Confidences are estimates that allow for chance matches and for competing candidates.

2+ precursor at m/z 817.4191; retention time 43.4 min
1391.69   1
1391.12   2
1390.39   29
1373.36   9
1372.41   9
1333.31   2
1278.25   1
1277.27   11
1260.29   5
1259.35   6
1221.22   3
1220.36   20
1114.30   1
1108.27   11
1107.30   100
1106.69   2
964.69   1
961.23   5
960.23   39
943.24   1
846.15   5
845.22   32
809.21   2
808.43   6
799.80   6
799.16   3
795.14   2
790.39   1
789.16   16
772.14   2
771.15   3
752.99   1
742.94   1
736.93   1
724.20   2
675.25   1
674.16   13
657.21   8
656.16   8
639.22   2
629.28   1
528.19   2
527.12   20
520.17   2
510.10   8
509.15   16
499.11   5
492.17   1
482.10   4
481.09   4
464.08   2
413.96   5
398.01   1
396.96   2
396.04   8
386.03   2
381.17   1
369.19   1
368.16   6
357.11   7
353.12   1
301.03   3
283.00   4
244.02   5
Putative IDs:
#1 EGNLIFDPNNYLPK: almost certain, 99%
Calculated mass: 1632.8148 Da
Mass error: +5.4 ppm
Share of listed intensity explained: 83%
Backbone bonds with an ion: 8 of 13
Protein: Apolipoprotein B-100 (APOB, P04114)
Observed mass: 1632.824 Da
Cleavage: one end was not made by the enzyme
Order not shown by the fragments: E1-N3, P8-N10, P13-K14
Fragment matches: y2 244.02; y3 357.11; y7 845.22; y8 960.23; y9 1107.30; y10 1220.36; b3 301.03; b4 413.96; b5 527.12; b6 674.16; b7 789.16; b10 1114.30; b11 1277.27; b12 1390.39; b3-H2O 283.00; b4-H2O 396.04; b5-H2O 509.15; b6-H2O 656.16; b7-H2O 771.15; b11-H2O 1259.35; b12-H2O 1372.41; a4 386.03; a5 499.11; parent-H2O^2+ 808.43; b5 isotope 528.19; b6 isotope 675.25; y7 isotope 846.15; y8 isotope 961.23; y9 isotope 1108.27; y10 isotope 1221.22; b11 isotope 1278.25; b12-H2O isotope 1373.36

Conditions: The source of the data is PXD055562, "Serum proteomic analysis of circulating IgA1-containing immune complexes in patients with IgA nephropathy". The sample was taken from Homo sapiens. The protein sample was treated with trypsin for digestion. MS/MS acquired on LTQ Orbitrap Velos. Low-resolution MS/MS; allow 0.5 m/z on fragment masses.